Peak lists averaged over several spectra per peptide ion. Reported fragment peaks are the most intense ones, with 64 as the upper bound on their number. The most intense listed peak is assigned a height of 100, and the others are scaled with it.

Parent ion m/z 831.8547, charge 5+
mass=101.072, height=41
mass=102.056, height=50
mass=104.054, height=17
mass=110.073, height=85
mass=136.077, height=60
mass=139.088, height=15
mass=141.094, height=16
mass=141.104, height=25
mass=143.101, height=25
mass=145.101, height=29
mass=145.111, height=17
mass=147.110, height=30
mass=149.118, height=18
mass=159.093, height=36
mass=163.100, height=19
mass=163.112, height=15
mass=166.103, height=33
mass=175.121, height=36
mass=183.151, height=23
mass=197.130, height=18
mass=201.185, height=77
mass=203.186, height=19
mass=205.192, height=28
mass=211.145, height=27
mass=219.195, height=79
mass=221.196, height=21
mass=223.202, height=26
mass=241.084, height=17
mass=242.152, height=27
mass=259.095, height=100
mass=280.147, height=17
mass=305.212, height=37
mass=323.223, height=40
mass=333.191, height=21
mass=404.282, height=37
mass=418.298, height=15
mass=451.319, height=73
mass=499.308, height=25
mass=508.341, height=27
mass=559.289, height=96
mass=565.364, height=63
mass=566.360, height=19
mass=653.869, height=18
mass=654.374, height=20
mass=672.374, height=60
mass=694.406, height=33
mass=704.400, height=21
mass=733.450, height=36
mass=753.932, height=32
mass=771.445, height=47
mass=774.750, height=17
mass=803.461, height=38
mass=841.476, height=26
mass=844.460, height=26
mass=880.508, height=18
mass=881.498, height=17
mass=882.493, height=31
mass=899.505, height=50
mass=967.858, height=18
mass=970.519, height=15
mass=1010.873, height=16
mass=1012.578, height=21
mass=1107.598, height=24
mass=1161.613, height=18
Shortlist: {"[+304.2054]-MK[+304.2054]EPPDTVVLGC[+57.0215]THFPLLQEELLQVLPEGTR": "confident"}
Modifications: an iTRAQ 8-plex tag on the N-terminus, an iTRAQ 8-plex tag on K2 and carbamidomethylation on C12
Formula: C172[13C]14H304N46[15N]2O54S2
Theoretical neutral mass: 4154.2369 Da
Species: Escherichia coli
Stretches of unproven order: M1-E3, P4-D6, L10-L17, L18-E20, P27-E28, G29-T30
Peak labels: 101.072: Q immonium | 102.056: E immonium | 104.054: M immonium | 110.073: H immonium | 175.121: y1 | 280.147: y5++ | 305.212: whole tag | 333.191: y3 | 499.308: b3++ | 559.289: y5 | 653.869: b6++ | 654.374: y6-H2O | 672.374: y6 | 704.400: b7++ | 753.932: b8++ | 771.445: y7 | 803.461: b9++ | 844.460: b17+++ | 881.498: y8-H2O | 882.493: y8-NH3 | 899.505: y8 | 967.858: b20+++ | 1010.873: b21+++ | 1012.578: y9

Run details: The sample is from Escherichia coli. Tandem mass spectra were obtained by HCD.